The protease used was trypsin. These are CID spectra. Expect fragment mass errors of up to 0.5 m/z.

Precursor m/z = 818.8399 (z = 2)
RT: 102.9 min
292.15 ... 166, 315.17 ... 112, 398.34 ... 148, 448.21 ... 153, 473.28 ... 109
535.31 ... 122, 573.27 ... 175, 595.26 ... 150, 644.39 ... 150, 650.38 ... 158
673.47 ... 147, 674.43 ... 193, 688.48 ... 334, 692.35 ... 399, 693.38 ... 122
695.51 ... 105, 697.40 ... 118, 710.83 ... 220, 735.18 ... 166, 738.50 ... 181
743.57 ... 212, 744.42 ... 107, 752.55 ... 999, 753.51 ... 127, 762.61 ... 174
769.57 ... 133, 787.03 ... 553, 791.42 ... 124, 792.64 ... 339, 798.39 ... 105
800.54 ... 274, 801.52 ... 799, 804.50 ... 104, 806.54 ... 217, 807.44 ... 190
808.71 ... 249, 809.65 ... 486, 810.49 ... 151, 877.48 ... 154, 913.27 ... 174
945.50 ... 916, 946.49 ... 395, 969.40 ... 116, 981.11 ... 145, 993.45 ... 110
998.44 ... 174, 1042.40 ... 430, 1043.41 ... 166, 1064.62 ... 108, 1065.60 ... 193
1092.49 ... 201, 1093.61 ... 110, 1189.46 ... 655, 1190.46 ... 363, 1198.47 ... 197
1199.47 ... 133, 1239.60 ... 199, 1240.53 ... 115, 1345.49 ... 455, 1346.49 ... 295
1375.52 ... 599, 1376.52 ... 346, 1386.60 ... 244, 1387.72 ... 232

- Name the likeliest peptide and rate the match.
  YQFGKEC[Carbamidomethyl]EFWQD
Confidence: very high, 99%

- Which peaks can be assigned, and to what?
  448.21: y3+ | 595.26: y4+ | 1198.47: y9+ | 1345.49: y10+ | 673.47: y10++ | 292.15: b2+ | 913.27: b7+ | 1042.40: b8+ | 1189.46: b9+ | 1375.52: b10+ | 688.48: b10++ | 752.55: b11++ | 735.18: b6-H2O+ | 809.65: p-H2O++ | 1043.41: b8+ isotope | 1190.46: b9+ isotope | 1199.47: y9+ isotope | 1346.49: y10+ isotope | 1376.52: b10+ isotope

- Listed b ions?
  b2, b7, b8, b9, b10 and b11.

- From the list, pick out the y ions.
  y3, y4, y9 and y10.

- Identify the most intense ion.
  m/z 752.55 is identified as b11++, representing the first 11 residues (YQFGKECEFWQ), charge 2+.

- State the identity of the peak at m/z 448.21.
  You are looking at y3+ at m/z 448.21, which corresponds to the last 3 residues (WQD), charge 1+.